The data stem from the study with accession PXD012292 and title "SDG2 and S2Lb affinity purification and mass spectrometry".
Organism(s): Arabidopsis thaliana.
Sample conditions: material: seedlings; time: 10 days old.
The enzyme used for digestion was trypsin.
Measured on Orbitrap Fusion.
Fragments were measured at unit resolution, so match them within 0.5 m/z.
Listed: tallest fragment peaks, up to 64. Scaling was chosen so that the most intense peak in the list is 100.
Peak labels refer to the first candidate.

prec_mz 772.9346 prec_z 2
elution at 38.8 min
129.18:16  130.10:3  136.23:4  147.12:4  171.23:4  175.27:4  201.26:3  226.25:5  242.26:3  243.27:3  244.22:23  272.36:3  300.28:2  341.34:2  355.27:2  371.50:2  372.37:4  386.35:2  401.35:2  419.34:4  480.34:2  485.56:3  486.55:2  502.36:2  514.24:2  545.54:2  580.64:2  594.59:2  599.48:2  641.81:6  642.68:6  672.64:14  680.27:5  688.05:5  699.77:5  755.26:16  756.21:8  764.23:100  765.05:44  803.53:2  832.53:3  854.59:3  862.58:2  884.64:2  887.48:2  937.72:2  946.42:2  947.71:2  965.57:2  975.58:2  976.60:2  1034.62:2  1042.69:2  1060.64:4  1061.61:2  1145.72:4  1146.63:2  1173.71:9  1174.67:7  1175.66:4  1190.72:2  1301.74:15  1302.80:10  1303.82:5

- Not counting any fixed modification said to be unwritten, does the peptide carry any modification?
  No modification to report.

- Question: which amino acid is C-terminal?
  That is lysine (K).

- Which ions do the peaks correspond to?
  147.12 = y1, 1060.64 = y8, 1173.71 = y9, 1301.74 = y10, 129.18 = y1-18, 1042.69 = y8-18, 355.27 = b4-17, 244.22 = b3 or y2-17, 764.23 = prec-18(2+), 1061.61 = y8 13C, 1174.67 = y9 13C, 1302.80 = y10 13C

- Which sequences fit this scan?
  1) EGGQIRVFLQRNK: 0.99

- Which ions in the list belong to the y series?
  y1, y8, y9 and y10.

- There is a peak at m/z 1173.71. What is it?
  That peak, m/z 1173.71, is y9: the last 9 residues (IRVFLQRNK), charge 1+.

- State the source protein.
  Phorbol-ester/DAG-type domain-containing protein (AN1_LOCUS7314, A0A654ESY4), residues 588 to 600.

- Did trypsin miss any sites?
  Yes, 2; the enzyme did not cut after R6 and R11.